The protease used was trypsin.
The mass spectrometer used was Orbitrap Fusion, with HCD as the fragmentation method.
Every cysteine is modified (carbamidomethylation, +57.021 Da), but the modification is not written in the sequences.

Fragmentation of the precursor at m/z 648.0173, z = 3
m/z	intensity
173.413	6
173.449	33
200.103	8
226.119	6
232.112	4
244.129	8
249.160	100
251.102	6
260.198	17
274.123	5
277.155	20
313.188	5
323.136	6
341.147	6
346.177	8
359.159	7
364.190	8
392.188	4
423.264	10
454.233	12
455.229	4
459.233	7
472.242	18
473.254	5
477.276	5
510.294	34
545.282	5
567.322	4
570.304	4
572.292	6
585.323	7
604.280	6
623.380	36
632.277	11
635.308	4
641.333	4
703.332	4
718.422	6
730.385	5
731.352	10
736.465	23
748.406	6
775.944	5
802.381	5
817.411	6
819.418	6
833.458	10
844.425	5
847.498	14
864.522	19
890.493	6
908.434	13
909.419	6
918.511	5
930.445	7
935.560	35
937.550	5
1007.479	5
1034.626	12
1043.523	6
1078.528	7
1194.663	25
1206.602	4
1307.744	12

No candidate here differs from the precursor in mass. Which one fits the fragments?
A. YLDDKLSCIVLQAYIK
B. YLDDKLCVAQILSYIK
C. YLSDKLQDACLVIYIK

YLDDKLCVAQILSYIK, candidate B.

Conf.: 0.99
Annotation: a(2) at 249.160; y(5) at 623.380; y(8) at 935.560; y(4) at 510.294; y(10) at 1194.663; y(6) at 736.465; b(2) at 277.155; y(7) at 864.522; int. LDDK at 472.242; y(2) at 260.198; y(7)-NH3 at 847.498; b(7) at 908.434; y(9) at 1034.626; y(11) at 1307.744; y(3) at 423.264; y(14)^2 at 833.458; int. DK at 244.129; int. AQ at 200.103; a(3) at 364.190; int. DDK at 359.159; b(9) at 1078.528; int. SY at 251.102; y(12)^2 at 718.422; b(8) at 1007.479; int. ILSY at 477.276; int. LC at 274.123; int. AQI at 313.188; y(13)^2 at 775.944; b(6)-H2O at 730.385; b(5) at 635.308; b(3) at 392.188; b(10) at 1206.602